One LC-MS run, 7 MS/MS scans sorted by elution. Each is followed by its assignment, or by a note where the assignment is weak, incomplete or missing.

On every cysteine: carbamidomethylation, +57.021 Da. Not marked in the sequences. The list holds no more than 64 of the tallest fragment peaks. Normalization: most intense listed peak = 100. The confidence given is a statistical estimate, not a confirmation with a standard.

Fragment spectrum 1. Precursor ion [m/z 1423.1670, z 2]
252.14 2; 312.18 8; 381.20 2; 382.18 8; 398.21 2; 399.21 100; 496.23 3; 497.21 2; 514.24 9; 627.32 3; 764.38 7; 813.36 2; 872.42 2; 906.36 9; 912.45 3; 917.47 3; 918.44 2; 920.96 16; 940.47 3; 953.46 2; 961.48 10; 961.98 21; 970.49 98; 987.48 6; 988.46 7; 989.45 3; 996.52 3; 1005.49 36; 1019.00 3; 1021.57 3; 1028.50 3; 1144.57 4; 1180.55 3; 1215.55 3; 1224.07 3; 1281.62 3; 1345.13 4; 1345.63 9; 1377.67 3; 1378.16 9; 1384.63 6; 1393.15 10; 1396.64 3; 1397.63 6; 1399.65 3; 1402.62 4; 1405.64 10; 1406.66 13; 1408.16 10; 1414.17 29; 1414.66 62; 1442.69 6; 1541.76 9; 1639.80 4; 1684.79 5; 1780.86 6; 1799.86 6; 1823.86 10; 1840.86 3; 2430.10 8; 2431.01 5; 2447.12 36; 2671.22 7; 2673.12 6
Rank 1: VASASAGSCDVPSPFNHRPGSHLDSHR, probability 90%
Assignments:
y3 399.21
y17 2+ 970.49
p-NH3 2+ 1414.66
y9 1005.49
b24 2447.12
p-H2O 2+ 1414.17
y17-NH3 2+ 961.98
y16 2+ 920.96
y16-NH3 1823.86
y17-H2O 2+ 961.48
y4 514.24
y13-H2O 1541.76
b10 906.36
y22 2430.10
y3-NH3 382.18
y2 312.18
b26 2671.22
y6 764.38
y9-NH3 988.46
y9-H2O 987.48
y10-NH3 1144.57
y14-NH3 1639.80
b18 1840.86
y11-NH3 1281.62
y16-NH3 2+ 912.45
b20-NH3 2+ 989.45
y18-H2O 2+ 1019.00
y22 2+ 1215.55
b24 2+ 1224.07
y5 627.32
y4-H2O 496.23
y15 2+ 872.42
y4-NH3 497.21
b5-H2O 398.21
y3-H2O 381.20

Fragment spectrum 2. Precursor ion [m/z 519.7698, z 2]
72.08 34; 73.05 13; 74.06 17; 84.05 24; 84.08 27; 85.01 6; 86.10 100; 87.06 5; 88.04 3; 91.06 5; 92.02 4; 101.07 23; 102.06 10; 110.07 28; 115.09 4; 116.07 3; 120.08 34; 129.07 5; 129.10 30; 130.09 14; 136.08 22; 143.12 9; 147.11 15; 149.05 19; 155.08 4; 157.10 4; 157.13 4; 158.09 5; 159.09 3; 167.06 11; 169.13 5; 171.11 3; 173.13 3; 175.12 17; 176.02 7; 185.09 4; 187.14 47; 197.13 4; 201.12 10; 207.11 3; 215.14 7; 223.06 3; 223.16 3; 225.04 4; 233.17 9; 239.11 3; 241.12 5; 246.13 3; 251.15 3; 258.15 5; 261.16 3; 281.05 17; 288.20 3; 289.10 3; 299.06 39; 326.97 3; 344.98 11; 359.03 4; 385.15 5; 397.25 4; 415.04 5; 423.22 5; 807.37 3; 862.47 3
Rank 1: TLQCLFEK, probability 90%
Assignments:
imm L/I 86.10
a2 187.14
imm F 120.08
y1-H2O 129.10
imm K-NH3 84.08
imm E-H2O 84.05
imm Q 101.07
a1 74.06
y1 147.11
y1-NH3 130.09
imm E 102.06
b2 215.14
y3 423.22
y2-H2O 258.15
b2-H2O 197.13
y6-NH3 807.37

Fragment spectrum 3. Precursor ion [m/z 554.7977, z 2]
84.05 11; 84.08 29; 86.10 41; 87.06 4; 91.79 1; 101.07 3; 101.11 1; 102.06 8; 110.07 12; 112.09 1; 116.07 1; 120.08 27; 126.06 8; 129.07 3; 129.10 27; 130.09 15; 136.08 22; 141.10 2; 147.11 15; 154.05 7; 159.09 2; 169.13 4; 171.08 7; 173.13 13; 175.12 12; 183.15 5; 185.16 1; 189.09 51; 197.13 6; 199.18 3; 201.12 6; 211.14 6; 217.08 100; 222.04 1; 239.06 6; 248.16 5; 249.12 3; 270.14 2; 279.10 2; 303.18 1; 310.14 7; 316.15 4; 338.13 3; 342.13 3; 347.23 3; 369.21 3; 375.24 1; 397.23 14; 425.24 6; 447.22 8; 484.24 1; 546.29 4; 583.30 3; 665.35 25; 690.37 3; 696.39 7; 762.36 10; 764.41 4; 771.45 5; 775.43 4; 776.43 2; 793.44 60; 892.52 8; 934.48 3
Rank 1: not identified

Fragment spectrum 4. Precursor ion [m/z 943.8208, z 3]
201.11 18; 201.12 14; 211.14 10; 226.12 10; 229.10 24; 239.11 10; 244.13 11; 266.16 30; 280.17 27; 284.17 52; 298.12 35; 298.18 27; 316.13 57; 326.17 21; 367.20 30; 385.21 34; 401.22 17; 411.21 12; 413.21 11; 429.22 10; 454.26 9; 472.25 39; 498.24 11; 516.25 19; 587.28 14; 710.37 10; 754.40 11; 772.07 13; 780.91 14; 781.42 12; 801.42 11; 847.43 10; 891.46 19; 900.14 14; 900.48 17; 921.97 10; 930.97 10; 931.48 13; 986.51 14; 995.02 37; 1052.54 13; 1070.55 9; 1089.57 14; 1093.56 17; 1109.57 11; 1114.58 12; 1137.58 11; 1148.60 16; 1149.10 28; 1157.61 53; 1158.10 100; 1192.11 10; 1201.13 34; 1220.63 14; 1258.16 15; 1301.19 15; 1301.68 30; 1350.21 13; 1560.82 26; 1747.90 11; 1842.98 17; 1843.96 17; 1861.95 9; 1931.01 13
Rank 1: MPSLSPIDKNWPSRPYLFLDSTHK, probability 99%
Assignments:
y19 2+ M+1 1158.10
b3 316.13
y19 2+ 1157.61
y2 284.17
y4 472.25
y16 2+ 995.02
b3-H2O 298.12
y20 2+ 1201.13
int(PSLS) 385.21
y2-H2O 266.16
y19-NH3 2+ 1149.10
int(PSL-H2O) 280.17
int(PSL) 298.18
y13 1560.82
b2 229.10
b5 516.25
a2 201.11
a4 401.22
y19-H2O 2+ 1148.60
y22 2+ 1301.19
y10 1220.63
int(SL) 201.12
y23 3+ 900.14
y16-NH3 2+ 986.51
y5 587.28
y13 2+ 780.91
y17 2+ 1052.54
y15 2+ M+1 931.48
b4-H2O 411.21
b5-H2O 498.24
int(DK) 244.13
y15 2+ 930.97
y15-H2O 2+ 921.97
y7 847.43
b4 429.22
int(PI) 211.14
int(TH) 239.11
y20-H2O 2+ 1192.11

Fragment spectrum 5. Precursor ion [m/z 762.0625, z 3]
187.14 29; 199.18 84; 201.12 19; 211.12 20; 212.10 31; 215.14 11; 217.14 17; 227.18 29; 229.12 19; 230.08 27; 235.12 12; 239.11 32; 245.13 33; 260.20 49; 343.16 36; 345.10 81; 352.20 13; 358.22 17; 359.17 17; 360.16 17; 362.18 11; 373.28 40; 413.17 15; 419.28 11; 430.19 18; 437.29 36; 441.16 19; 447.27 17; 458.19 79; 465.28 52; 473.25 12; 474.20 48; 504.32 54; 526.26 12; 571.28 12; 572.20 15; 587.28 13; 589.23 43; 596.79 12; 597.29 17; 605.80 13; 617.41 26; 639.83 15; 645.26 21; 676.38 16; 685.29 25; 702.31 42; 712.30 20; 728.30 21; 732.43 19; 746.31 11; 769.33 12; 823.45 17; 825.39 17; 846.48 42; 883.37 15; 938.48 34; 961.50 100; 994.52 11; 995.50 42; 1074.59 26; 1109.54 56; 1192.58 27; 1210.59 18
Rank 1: unassigned
Part of the spectrum fits: IITHPNFNGNTLDNDIMLIK, charge 3, m/z 761.73; its peaks: b2 227.18, y2 260.20, y3 373.28, b4 465.28, y4 504.32, y5 617.41, b6 676.38, y6 732.43, b7 823.45, y7 846.48, y8 961.50, b9 994.52, y9 1074.59

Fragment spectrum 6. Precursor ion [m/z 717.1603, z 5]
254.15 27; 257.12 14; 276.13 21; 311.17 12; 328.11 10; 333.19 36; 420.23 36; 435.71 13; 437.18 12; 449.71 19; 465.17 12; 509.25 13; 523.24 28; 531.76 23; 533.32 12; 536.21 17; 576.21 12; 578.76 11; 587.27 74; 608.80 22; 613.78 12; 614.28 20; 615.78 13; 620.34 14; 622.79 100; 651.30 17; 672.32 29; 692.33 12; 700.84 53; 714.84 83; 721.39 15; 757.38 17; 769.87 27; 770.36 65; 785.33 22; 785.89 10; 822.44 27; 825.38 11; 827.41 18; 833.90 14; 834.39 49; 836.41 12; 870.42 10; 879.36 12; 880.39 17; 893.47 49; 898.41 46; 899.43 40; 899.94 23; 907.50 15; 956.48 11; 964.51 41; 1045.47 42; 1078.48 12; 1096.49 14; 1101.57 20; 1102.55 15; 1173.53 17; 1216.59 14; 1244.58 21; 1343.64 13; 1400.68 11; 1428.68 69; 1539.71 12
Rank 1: KMEHDGSLFQAVGIGTLLQQPDDHAATTSLSWK, probability 99%
Assignments:
b11 2+ 622.79
y13 2+ 714.84
b10 2+ 587.27
y13 1428.68
y14-NH3 2+ 770.36
b13 2+ 700.84
y15-NH3 2+ 834.39
y8 893.47
b8 898.41
b9 1045.47
y9 964.51
y3 420.23
y2 333.19
b12 2+ 672.32
b9 2+ 523.24
y7 822.44
y14-H2O 2+ 769.87
y11 2+ 608.80
b7 785.33
b11 1244.58
int(FQ) 276.13
b11-NH3 2+ 614.28
y10 1101.57
b8 2+ 449.71
b16-H2O 2+ 827.41
int(PDDHA) 536.21
b14 2+ 757.38
b10 1173.53
y6 721.39
y15-H2O 2+ 833.90
int(QQ) 257.12
y5 620.34
y11 1216.59
b12 1343.64
b13-NH3 2+ 692.33
int(PDDH) 465.17
b11-H2O 2+ 613.78
b16 2+ 836.41
y14-NH3 1539.71
b13 1400.68
b10-NH3 2+ 578.76
int(PDD) 328.11
b15 2+ 785.89
a8 870.42

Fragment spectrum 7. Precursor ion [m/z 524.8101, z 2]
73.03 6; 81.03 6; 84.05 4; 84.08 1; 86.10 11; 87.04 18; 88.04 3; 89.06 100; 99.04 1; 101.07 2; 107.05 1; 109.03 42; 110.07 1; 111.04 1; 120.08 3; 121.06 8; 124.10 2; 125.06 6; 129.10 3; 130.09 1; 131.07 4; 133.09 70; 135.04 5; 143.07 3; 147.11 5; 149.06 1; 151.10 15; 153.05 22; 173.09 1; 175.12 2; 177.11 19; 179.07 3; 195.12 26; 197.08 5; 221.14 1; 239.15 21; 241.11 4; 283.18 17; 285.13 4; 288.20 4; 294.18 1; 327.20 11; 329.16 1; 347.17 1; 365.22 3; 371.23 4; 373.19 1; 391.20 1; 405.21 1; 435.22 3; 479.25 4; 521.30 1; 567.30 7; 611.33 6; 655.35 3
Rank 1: no peptide assigned

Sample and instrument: Sample: Homo sapiens. The study investigates how the hypoxia-induced long non-coding RNA HILPS promotes cell survival under hypoxia. Proteins bound to biotinylated sense HILPS RNA were compared with an antisense RNA control by pull-down and mass spectrometry. In a separate experiment, in vitro kinase reactions of recombinant GST-HIF1a with active PLK1 (T210D) or kinase-dead PLK1 (K82R) were analysed to map HIF1a phosphorylation sites. Conditions of this sample: material: in vitro kinase reaction (recombinant GST-HIF1a); treatment: kinase: PLK1 T210D (active). Protein cleavage by trypsin. Fragmentation by HCD; spectra measured on Q Exactive.